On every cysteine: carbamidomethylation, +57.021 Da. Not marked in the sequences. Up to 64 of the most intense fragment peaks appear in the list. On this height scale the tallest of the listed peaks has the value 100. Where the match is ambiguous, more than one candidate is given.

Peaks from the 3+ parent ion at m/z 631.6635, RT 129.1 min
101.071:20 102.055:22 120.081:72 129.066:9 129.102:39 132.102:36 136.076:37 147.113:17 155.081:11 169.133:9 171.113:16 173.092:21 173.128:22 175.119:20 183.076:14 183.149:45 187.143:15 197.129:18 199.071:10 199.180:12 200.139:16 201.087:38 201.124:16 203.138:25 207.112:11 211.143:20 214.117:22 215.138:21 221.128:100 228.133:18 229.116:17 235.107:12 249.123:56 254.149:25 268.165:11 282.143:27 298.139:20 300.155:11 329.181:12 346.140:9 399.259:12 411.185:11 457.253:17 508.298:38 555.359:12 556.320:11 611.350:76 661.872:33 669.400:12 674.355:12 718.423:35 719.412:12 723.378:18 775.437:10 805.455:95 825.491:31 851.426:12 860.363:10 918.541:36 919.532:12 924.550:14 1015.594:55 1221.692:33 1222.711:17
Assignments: y1 +I = 132.102, y2 +A = 203.138, y4 +PV = 399.259, y5 +R = 555.359, y6 +Y = 718.423, y7 +S = 805.455, y8 +L = 918.541, y9 +P = 1015.594, y9 2+ = 508.298, b2 +EA = 201.087, b3 +V = 300.155, b2-H2O = 183.076, b3-H2O = 282.143, b4-H2O = 411.185, a1 = 102.055, a2 = 173.092, internal-PVA = 268.165, F immonium = 120.081, Y immonium = 136.076
Possible identities: {"EAVESFAGSPLSYRPVAI": 0.99}
Modified residues: none; Theoretical neutral mass: 1891.9680 Da; Intensity explained: 39%; Protein match: Pyruvate kinase PKLR (PKLR, P30613); Residues: 136-153; Organism: Homo sapiens; Measured neutral mass: 1891.969 Da; Residues the ladder does not order: E1-A2, E4-S9, P15-V16

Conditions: This sample is of Homo sapiens origin. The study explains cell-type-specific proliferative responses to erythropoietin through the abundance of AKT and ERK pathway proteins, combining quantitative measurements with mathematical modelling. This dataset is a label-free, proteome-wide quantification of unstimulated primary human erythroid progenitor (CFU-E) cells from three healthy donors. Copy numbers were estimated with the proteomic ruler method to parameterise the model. Recorded for this sample: strain: primary erythroid progenitor (CFU-E) cells; material: whole cell lysate; clinical group: healthy donor; treatment: unstimulated, growth factor deprived; method: label-free LC-MS/MS, Q Exactive. Precursor fragmentation: HCD.